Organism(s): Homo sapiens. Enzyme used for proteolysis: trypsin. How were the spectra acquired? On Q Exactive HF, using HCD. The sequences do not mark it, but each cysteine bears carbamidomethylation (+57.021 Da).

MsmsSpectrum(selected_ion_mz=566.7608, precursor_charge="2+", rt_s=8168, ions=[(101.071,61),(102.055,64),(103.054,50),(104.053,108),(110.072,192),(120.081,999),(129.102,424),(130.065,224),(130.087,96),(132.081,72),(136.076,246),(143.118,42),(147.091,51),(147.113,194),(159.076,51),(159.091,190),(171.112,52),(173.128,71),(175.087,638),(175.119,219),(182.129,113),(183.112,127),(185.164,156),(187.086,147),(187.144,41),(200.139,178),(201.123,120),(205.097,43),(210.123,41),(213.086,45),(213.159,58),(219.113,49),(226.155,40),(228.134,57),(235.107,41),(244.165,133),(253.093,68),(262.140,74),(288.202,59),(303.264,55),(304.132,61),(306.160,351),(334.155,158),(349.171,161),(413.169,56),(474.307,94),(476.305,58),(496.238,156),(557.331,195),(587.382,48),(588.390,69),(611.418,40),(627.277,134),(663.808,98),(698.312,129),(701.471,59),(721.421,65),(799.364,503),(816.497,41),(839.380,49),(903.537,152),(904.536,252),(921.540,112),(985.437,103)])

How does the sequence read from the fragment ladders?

The precursor's neutral mass is 1131.507 Da, given m/z 566.7608 and charge 2+.

y ladder (C-terminus first), start = water + proton (19.018):
y1 147.113: +128.095 = K
y2 262.140: +115.027 = D
y3 349.171: +87.031 = S
y4 496.238: +147.067 = F
y5 627.277: +131.039 = M
y6 698.312: +71.035 = A
y7 799.364: +101.052 = T
y8 985.437: +186.073 = W
What is left from the last y ion to MH+: 147.08 = F

Answer: the peptide is FWTAMFSDK, with calculated mass 1131.506 Da.

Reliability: secure, 99%
Ions assigned: 147.113 [y(1)] | 262.140 [y(2)] | 349.171 [y(3)] | 496.238 [y(4)] | 627.277 [y(5)] | 698.312 [y(6)] | 799.364 [y(7)] | 985.437 [y(8)] | 334.155 [b(2)] | 129.102 [y(1)-H2O] | 130.087 [y(1)-NH3] | 306.160 [a(2)] | 304.132 [internal TAM] | 104.053 [imm M] | 120.081 [imm F] | 159.091 [imm W]